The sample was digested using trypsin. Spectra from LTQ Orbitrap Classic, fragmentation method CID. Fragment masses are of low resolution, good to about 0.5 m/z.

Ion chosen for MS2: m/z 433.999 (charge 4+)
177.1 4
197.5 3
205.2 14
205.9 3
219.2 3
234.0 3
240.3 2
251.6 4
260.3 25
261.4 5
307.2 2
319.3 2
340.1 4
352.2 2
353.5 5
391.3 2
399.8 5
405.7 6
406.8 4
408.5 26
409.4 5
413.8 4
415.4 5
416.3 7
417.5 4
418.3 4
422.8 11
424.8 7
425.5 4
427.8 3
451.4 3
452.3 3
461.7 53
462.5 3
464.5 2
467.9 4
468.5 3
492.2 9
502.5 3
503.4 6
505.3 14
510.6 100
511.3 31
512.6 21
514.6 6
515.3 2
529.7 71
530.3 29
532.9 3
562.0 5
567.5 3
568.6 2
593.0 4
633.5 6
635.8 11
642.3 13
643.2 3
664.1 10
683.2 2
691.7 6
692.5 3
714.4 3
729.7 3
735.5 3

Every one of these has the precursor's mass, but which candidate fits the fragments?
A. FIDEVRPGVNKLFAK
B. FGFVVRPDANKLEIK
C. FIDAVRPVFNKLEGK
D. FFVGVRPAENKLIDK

Best fit: B
In terms of matched b and y ions, the counts are 4 for A, 15 for B, 7 for C and 8 for D.

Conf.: strong, 95%
Annotated peaks:
* 260.3 = y2 +IK
* 408.5 = y7^2+
* 642.3 = y11^2+
* 461.7 = y12^3+ +V
* 510.6 = y13^3+ +F
* 205.2 = b2 +FG
* 352.2 = b3 +F
* 492.2 = b13^3+
* 505.3 = y9-H2O^2+
* 664.1 = b12-H2O^2+
* 529.7 = y14^3+ or b14^3+